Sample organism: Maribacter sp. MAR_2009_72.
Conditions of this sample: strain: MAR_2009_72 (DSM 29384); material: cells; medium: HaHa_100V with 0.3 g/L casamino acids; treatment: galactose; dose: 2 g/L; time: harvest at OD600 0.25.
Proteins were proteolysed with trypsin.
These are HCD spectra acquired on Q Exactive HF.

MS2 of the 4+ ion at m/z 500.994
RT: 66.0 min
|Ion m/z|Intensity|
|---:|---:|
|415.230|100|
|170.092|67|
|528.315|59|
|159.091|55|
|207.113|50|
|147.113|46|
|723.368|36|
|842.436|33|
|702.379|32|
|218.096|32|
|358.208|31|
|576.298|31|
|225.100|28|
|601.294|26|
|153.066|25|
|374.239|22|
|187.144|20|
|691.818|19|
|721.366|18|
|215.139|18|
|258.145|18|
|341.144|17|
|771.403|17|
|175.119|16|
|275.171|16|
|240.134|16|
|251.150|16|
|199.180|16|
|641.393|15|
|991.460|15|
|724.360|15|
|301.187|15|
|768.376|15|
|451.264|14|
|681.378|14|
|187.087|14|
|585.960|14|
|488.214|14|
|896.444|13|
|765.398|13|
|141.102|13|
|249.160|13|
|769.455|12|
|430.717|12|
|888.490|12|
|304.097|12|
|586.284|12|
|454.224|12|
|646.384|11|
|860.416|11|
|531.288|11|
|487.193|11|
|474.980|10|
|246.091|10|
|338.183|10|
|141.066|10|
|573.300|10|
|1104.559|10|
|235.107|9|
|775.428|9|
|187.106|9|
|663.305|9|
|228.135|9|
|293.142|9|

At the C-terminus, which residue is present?
Lysine, written K.

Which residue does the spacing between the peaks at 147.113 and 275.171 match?
The separation is 128.058, consistent with glutamine (Q) at residue mass 128.059.

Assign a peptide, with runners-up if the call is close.
NMGAWSHLLMHFSDVQK
Probability: 99%
Other candidates: none close

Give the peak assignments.
ion	m/z
y1	147.113
imm W	159.091
a2	218.096
b2	246.091
y2-NH3	258.145
y2	275.171
int(SHL)	338.183
y3	374.239
y7++	430.717
int(SHLL)	451.264
int(HFSD)	487.193
y5	576.298
y15+++	585.960
y12++	721.366
y6	723.368
y8	991.460
y9	1104.559

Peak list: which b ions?
b2.